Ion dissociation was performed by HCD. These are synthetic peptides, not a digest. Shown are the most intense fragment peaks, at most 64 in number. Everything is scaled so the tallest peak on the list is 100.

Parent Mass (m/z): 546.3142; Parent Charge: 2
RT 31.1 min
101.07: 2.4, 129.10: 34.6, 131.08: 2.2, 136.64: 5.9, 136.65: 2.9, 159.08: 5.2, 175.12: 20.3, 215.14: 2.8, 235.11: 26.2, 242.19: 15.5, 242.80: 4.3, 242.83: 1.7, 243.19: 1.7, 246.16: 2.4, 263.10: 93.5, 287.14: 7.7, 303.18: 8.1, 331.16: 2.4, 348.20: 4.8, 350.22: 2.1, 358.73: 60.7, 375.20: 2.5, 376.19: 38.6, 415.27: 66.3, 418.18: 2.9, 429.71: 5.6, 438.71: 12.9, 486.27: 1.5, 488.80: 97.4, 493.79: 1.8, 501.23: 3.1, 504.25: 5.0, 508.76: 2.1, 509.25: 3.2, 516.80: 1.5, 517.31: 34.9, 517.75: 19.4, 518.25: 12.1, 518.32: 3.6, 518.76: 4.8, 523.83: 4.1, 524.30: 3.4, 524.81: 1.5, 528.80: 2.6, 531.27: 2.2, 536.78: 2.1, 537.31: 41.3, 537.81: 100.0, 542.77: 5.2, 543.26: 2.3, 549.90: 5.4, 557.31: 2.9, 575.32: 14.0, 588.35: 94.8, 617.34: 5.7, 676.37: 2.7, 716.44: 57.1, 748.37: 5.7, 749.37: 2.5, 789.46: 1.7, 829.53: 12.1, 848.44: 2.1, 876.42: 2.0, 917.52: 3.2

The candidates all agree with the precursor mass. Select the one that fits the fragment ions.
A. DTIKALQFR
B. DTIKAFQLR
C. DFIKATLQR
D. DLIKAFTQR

The answer is C, DFIKATLQR.

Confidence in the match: almost certain, 99%
Fragment ions: 175.12 -> y1+; 303.18 -> y2+; 517.31 -> y4+; 588.35 -> y5+; 716.44 -> y6+; 358.73 -> y6++; 829.53 -> y7+; 415.27 -> y7++; 488.80 -> y8++; 263.10 -> b2+; 376.19 -> b3+; 575.32 -> b5+; 676.37 -> b6+; 789.46 -> b7+; 917.52 -> b8+; 350.22 -> y6-NH3++; 486.27 -> b4-H2O+; 557.31 -> b5-H2O+; 235.11 -> a2+; 537.31 -> precursor-H2O++; 537.81 -> precursor-NH3++; 215.14 -> internal-TL; 242.19 -> internal-IK; 101.07 -> immonium Q